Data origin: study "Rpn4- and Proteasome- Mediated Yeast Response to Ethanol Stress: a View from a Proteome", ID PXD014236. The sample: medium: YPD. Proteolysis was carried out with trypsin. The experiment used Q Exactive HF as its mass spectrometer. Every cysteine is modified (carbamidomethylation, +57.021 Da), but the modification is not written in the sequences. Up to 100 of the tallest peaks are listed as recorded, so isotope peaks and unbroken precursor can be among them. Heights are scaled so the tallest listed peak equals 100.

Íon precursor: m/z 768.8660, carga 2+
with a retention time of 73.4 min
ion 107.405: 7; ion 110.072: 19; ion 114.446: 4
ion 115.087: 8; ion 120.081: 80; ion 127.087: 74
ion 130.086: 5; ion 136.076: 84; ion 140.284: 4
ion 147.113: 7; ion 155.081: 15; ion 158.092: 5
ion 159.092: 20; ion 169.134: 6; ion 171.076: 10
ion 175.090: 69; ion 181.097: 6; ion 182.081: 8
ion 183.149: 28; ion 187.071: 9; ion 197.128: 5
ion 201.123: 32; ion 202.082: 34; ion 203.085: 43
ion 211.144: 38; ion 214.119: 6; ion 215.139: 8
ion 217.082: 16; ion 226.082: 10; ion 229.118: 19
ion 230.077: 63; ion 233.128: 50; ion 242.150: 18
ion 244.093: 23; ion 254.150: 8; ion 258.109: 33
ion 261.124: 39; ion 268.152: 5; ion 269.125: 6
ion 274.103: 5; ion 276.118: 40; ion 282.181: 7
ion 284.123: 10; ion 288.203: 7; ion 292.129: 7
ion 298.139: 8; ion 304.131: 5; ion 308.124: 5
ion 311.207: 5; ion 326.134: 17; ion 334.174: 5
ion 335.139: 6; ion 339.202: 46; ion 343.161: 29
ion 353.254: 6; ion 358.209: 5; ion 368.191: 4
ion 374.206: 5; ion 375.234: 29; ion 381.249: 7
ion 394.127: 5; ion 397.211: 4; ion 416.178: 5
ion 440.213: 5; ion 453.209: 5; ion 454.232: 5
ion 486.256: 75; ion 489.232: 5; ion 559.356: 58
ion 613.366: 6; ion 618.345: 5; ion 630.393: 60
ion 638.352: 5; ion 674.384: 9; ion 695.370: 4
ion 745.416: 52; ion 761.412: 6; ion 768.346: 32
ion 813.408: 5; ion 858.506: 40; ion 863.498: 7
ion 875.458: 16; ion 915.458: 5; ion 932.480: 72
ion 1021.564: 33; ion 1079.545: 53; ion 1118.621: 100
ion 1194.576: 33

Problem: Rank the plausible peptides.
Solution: NDLDFGNSDAISLR 99%

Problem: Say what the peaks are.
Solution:
120.081  imm. F
158.092  y1-NH3
202.082  a2
230.077  b2
274.103  int. SDA
288.203  y2
326.134  b3-NH3
343.161  b3
358.209  y3-NH3
375.234  y3
559.356  y5
674.384  y6
761.412  y7
875.458  y8
915.458  y9-NH3
932.480  y9
1079.545  y10
1194.576  y11

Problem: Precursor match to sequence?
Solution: The calculated m/z equals 768.8681; accordingly, the error equals -2.7 ppm.

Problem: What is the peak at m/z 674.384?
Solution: The ion observed at m/z 674.384 is y6. It represents the last 6 residues (DAISLR), charge 1+.

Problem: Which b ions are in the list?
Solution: b2 and b3.